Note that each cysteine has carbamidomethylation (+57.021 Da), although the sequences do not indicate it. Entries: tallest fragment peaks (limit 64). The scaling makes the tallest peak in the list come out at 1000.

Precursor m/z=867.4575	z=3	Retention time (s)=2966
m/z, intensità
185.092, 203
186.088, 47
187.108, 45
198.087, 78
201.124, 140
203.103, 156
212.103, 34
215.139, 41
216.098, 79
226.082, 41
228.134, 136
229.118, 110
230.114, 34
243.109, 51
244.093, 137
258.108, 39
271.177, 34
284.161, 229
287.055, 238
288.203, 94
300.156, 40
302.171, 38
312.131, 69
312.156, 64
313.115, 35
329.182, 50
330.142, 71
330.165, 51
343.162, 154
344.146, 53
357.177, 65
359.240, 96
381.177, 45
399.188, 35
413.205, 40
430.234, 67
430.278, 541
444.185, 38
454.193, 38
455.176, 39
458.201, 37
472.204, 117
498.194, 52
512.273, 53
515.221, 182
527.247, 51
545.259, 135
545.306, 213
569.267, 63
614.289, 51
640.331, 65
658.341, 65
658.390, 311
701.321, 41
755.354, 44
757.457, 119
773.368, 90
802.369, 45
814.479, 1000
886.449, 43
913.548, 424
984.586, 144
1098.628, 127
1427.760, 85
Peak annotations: {"b2-H2O+": 185.09, "int NA": 186.09, "int SV": 187.11, "int SQ-H2O": 198.09, "int TV": 201.12, "b2+": 203.10, "int IT": 215.14, "int SQ": 216.10, "int VQ": 228.13, "int DI": 229.12, "int QN": 243.11, "int QD": 244.09, "int DAA": 258.11, "y2-NH3+": 271.18, "b3-H2O+": 284.16, "y2+": 288.20, "int LDA": 300.16, "b3+": 302.17, "int SQN-H2O": 312.13, "int DIT-H2O": 312.16, "int TVQ": 329.18, "int SQN": 330.14, "int DIT": 330.17, "int VQD": 343.16, "int DID": 344.15, "int QDI": 357.18, "y3+": 359.24, "b4-NH3+": 413.21, "b4+": 430.23, "y4+": 430.28, "int QDID": 472.20, "b5-H2O+": 527.25, "b5+": 545.26, "y5+": 545.31, "b6-H2O+": 640.33, "b6+": 658.34, "y6+": 658.39, "b7-H2O+": 755.35, "y7+": 757.46, "b7+": 773.37, "y8+": 814.48, "b8+": 886.45, "y9+": 913.55, "y10+": 984.59, "y11+": 1098.63, "y15+": 1427.76}
Peptide call: TTVQDIDITSVGGSQNAVGVLDAALR (99%)
Mods: none; Explained intensity: 85%; Bonds covered: 18 of 25

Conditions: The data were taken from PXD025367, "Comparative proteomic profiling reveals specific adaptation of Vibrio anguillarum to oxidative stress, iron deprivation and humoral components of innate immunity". The sample was prepared from Vibrio anguillarum. Proteins were cut into peptides with trypsin. Tandem mass spectra were obtained on Q Exactive by means of HCD fragmentation.